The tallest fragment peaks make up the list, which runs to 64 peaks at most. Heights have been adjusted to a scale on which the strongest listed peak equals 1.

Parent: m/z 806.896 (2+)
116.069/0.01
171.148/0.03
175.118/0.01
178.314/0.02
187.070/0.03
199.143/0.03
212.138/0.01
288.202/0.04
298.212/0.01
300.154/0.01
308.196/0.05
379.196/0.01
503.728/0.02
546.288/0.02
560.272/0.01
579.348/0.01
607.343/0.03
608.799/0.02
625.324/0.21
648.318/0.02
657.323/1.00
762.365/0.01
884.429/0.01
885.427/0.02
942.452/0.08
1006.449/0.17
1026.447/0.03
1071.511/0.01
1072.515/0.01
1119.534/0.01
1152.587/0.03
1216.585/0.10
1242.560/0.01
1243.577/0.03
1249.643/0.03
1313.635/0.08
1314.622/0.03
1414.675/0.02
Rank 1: EGLPPLPM[Oxidation]TDEEIR
ID confidence: near certain
Other candidates: none
Modified residues: oxidation on M8
Molecular formula: C69H113N17O25S
Explained intensity: 88%
Backbone bonds with an ion: 9 of 13
Precursor neutral mass: 1611.777 Da
Order not fixed by the main ion series: E1-G2, P7-M8, T9-D10
Ion assignments:
* 175.12 = y1
* 187.07 = b2
* 288.20 = y2
* 300.15 = b3
* 308.20 = int LPP
* 379.20 = b4-H2O
* 503.73 = y8 2+
* 546.29 = y4
* 560.27 = y9 2+
* 579.35 = a6
* 607.34 = b6
* 608.80 = y10 2+
* 625.32 = y11-CH4SO 2+
* 648.32 = y11-H2O 2+
* 657.32 = y11 2+
* 762.37 = y6
* 942.45 = y8-CH4SO
* 1006.45 = y8
* 1119.53 = y9
* 1152.59 = y10-CH4SO
* 1216.59 = y10
* 1249.64 = y11-CH4SO
* 1313.64 = y11

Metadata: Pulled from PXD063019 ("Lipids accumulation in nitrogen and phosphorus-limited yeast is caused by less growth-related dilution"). Species listed for the study: Yarrowia lipolytica and Rhodotorula toruloides. Sample details: strain: IFO0880; material: cells; method: label-free data-dependent acquisition, Orbitrap Fusion Lumos. Proteins were cut into peptides with trypsin. Fragmentation was done with HCD.